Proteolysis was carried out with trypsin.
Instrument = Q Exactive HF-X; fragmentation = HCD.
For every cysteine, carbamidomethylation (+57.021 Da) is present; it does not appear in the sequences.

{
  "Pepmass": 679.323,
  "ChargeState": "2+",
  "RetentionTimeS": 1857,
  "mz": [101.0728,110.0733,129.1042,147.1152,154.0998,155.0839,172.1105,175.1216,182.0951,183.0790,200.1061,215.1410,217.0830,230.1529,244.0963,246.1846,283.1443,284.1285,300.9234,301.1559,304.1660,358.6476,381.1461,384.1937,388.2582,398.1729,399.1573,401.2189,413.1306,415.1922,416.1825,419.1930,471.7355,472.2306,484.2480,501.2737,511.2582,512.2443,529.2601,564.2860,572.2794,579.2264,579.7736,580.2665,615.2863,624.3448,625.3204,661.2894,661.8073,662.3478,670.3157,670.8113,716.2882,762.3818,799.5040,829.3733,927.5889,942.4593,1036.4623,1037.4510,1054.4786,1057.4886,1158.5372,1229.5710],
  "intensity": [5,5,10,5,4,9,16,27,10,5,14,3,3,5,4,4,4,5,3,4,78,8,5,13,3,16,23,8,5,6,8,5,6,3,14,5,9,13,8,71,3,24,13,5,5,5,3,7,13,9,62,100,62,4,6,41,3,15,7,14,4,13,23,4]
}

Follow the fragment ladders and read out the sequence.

The uncharged mass of the precursor at m/z 679.323 (2+) is 1356.631 Da.

Series: y; read from: C-terminus; start: water plus a proton (19.018):
y1 175.1216: +156.1038 = R
y2 304.1660: +129.0444 = E
y3 419.1930: +115.0270 = D
y4 579.2264: +160.0334 = C(+57.02)
y5 716.2882: +137.0618 = H
y6 829.3733: +113.0851 = L/I
y7 942.4593: +113.0860 = L/I
y8 1057.4886: +115.0293 = D
y9 1158.5372: +101.0486 = T
y10 1229.5710: +71.0338 = A
Mass difference, last y ion to MH+: 128.07 = Q

b ions: N-terminus first, starting mass one proton (1.007):
b2 200.1061: +199.0988 = a gap (could be A + Q, in either order)
b3 301.1559: +101.0498 = T
b4 416.1825: +115.0266 = D
b? 1054.4786: +638.2961 = residues not identified by this step
Difference between MH+ less water and the last b ion: 285.15 = a gap (could be E + R, or V + W, in either order)

The peptide that matches is QATDIIHCDER, with a calculated mass of 1356.609 Da. Telling L from I takes more than these masses.

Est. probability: 0.99
Identified fragments: 101.0728 is a1, 110.0733 is immonium H, 172.1105 is a2, 175.1216 is y1, 182.0951 is b2-H2O, 183.0790 is b2-NH3, 200.1061 is b2, 217.0830 is TD internal, 283.1443 is b3-H2O, 284.1285 is b3-NH3, 301.1559 is b3, 304.1660 is y2, 358.6476 is y5^2, 398.1729 is b4-H2O, 399.1573 is b4-NH3, 413.1306 is HCD internal, 415.1922 is y6^2, 416.1825 is b4, 419.1930 is y3, 471.7355 is y7^2, 511.2582 is b5-H2O, 512.2443 is b5-NH3, 579.2264 is y4, 579.7736 is y9^2, 615.2863 is y10^2, 624.3448 is b6-H2O, 670.3157 is prec-H2O^2, 670.8113 is prec-NH3^2, 716.2882 is y5, 762.3818 is b7-NH3, 829.3733 is y6, 942.4593 is y7, 1036.4623 is b9-H2O, 1037.4510 is b9-NH3, 1054.4786 is b9, 1057.4886 is y8, 1158.5372 is y9, 1229.5710 is y10